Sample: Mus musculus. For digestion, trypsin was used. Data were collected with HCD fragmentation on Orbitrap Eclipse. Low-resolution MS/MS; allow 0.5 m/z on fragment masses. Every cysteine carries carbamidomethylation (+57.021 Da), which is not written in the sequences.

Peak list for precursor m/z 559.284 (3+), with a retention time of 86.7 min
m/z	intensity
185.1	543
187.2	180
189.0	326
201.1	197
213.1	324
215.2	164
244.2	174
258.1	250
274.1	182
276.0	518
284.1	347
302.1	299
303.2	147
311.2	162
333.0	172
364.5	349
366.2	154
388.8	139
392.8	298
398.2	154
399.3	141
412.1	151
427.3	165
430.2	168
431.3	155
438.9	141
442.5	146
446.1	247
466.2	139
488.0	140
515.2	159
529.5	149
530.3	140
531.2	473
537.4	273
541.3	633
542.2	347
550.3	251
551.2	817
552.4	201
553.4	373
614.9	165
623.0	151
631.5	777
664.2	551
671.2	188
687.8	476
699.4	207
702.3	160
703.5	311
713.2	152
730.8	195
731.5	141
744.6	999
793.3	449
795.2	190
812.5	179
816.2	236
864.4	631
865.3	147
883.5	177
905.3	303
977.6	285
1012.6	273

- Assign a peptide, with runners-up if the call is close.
  STLLHFLAEICDEK [firm]

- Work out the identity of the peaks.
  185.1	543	unassigned
187.2	180	unassigned
189.0	326	b2+
201.1	197	unassigned
213.1	324	unassigned
215.2	164	unassigned
244.2	174	unassigned
258.1	250	y2-H2O+
274.1	182	a3+
276.0	518	y2+
284.1	347	b3-H2O+
302.1	299	b3+
303.2	147	unassigned
311.2	162	unassigned
333.0	172	unassigned
364.5	349	unassigned
366.2	154	unassigned
388.8	139	unassigned
392.8	298	unassigned
398.2	154	unassigned
399.3	141	unassigned
412.1	151	unassigned
427.3	165	unassigned
430.2	168	unassigned
431.3	155	unassigned
438.9	141	unassigned
442.5	146	b8++
446.1	247	unassigned
466.2	139	unassigned
488.0	140	unassigned
515.2	159	unassigned
529.5	149	unassigned
530.3	140	unassigned
531.2	473	unassigned
537.4	273	unassigned
541.3	633	unassigned
542.2	347	unassigned
550.3	251	unassigned
551.2	817	y4+
552.4	201	unassigned
553.4	373	p-H2O+++
614.9	165	unassigned
623.0	151	unassigned
631.5	777	y10++
664.2	551	y5+
671.2	188	unassigned
687.8	476	y11++
699.4	207	b6+
702.3	160	unassigned
703.5	311	unassigned
713.2	152	unassigned
730.8	195	unassigned
731.5	141	unassigned
744.6	999	y12++
793.3	449	y6+
795.2	190	y13++
812.5	179	b7+
816.2	236	unassigned
864.4	631	y7+
865.3	147	y7+ iso1
883.5	177	b8+
905.3	303	unassigned
977.6	285	y8+
1012.6	273	b9+

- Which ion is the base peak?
  Ion y12++ is the peak at m/z 744.6: the last 12 residues (LLHFLAEICDEK), charge 2+.

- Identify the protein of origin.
  Protein diaphanous homolog 2 (Diaph2, O70566), residues 871 to 884.

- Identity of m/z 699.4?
  The peak at m/z 699.4 is b6+: the first 6 residues (STLLHF), charge 1+.